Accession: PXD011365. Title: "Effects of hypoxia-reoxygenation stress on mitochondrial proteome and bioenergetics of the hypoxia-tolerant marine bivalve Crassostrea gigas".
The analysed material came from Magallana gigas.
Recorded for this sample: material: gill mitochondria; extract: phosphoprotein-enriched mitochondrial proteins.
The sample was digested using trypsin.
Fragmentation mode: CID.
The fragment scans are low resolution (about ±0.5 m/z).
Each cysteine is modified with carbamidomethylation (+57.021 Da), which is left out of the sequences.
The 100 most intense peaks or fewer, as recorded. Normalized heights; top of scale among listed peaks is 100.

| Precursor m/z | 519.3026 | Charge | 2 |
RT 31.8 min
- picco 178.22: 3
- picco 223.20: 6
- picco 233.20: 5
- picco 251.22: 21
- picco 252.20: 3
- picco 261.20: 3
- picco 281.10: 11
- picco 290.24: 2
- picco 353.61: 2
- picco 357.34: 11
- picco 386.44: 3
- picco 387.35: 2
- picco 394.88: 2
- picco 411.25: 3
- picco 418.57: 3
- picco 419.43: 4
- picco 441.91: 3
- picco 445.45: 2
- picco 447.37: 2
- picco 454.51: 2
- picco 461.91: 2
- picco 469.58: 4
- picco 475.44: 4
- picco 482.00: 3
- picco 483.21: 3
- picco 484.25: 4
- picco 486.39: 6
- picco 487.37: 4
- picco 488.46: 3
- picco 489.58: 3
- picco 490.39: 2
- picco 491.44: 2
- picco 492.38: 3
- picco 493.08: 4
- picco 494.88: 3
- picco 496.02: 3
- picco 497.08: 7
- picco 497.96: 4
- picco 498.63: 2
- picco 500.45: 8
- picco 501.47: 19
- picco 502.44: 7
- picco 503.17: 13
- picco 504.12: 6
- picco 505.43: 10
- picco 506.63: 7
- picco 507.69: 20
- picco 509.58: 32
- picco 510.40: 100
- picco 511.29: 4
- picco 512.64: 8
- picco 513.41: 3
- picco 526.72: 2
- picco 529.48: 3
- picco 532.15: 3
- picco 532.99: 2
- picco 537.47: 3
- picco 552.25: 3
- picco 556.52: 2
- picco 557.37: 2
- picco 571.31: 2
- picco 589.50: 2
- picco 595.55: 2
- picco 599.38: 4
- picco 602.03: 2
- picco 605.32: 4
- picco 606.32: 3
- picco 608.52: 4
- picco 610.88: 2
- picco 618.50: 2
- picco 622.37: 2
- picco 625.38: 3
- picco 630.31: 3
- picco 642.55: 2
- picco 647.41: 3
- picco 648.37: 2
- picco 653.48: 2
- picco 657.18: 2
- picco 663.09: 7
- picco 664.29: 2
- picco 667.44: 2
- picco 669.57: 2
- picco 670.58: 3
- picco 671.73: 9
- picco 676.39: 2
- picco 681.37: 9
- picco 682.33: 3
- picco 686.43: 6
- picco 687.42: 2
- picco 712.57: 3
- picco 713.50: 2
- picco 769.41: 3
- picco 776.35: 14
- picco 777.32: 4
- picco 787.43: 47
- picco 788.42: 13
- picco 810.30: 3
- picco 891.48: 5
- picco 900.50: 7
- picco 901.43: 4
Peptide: HLTTVEPLK 0.98
Mods: none
Elemental formula: C47H80N12O14
Calculated monoisotopic mass: 1036.5917 Da
Precursor mass error: -1.0 ppm
Intensity explained: 38%
Cleavages seen: 5 of 8
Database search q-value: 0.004
Neutral mass: 1036.591 Da
Annotated peaks: 357.34 = y3, 486.39 = y4, 686.43 = y6, 787.43 = y7, 251.22 = b2, 552.25 = b5, 681.37 = b6, 891.48 = b8, 233.20 = b2-H2O, 223.20 = a2, 510.40 = parent-H2O++, 682.33 = b6 isotope, 687.42 = y6 isotope, 788.42 = y7 isotope